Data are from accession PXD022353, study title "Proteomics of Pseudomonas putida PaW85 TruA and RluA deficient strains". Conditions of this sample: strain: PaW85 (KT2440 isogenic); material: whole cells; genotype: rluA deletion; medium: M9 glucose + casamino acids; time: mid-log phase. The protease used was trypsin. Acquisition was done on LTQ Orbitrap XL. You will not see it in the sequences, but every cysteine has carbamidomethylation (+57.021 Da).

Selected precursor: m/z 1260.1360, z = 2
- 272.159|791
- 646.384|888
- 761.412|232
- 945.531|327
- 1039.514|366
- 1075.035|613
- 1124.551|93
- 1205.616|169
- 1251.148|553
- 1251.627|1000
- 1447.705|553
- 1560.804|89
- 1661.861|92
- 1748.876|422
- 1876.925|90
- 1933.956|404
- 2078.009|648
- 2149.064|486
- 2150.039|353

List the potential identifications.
{"TGLVAGSGGASTLNQMEALDTLREK": "99%"}

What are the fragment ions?
precursor-NH3++ (1251.627); y5 (646.384); b3 (272.159); y20 (2078.009); y21++ (1075.035); y12 (1447.705); precursor-H2O++ (1251.148); y21 (2149.064); y15 (1748.876); y18 (1933.956); y20++ (1039.514); y8 (945.531); y6 (761.412); y10 (1205.616); y22++ (1124.551); y14 (1661.861); y17 (1876.925); y13 (1560.804)